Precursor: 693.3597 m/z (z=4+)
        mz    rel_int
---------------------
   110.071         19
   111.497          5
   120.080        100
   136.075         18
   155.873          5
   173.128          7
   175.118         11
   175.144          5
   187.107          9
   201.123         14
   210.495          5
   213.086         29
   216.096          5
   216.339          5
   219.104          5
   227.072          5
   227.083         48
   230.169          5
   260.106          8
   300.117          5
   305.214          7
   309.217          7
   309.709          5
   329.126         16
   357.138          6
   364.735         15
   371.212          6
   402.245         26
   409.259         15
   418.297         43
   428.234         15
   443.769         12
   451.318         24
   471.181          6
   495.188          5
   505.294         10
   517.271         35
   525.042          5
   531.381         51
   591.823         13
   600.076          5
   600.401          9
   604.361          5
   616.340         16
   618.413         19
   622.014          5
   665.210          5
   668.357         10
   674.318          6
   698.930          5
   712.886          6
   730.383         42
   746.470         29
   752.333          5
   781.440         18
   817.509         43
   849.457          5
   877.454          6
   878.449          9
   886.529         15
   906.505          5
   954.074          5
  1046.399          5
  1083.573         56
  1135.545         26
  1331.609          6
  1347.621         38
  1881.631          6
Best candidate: [TMTpro]-LISQAC[Carbamidomethyl]VSIFPDSGNFNVDNIR (prob. 0.99)
Modified residues: a TMTpro tag on the N-terminus and carbamidomethylation on C6 | Monoisotopic mass: 2769.4081 Da | Protein match: T-complex protein 1 subunit theta (Cct8, D4ACB8) | Protein positions: 182-203
Fragment ions:
ion	m/z
imm F	120.08
internal IS-CO	173.13
y1	175.12
internal VS	187.11
internal IS	201.12
internal PD	213.09
internal SQ	216.10
internal C[Carbamidomethyl]V	260.11
internal PDS	300.12
cleaved tag	305.21
internal PDSG	357.14
y3	402.25
b1	418.30
internal PDSGN	471.18
y4	517.27
b2	531.38
b3-H2O	600.40
y5	616.34
b3	618.41
y12²⁺	674.32
y6	730.38
b4	746.47
b5	817.51
y7	877.45
y10	1135.55
y12	1347.62

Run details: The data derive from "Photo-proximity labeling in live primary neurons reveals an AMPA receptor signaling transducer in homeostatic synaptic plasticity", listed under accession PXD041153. The specimen is from Rattus norvegicus. Photo-proximity labeling with antibody-conjugated flavin photocatalysts was used in live primary rat neurons to biotinylate and recover proteins near the GluA1 subunit of AMPA receptors. Enriched proteins were quantified by TMT multiplexed proteomics to find interactors, leading to a calcium sensor involved in homeostatic plasticity. Experimental condition: material: primary neurons. Protease used: trypsin. The instrument used was Orbitrap Exploris 480. Processing: isotope clusters collapsed and converted to charge 1; other peaks left as measured.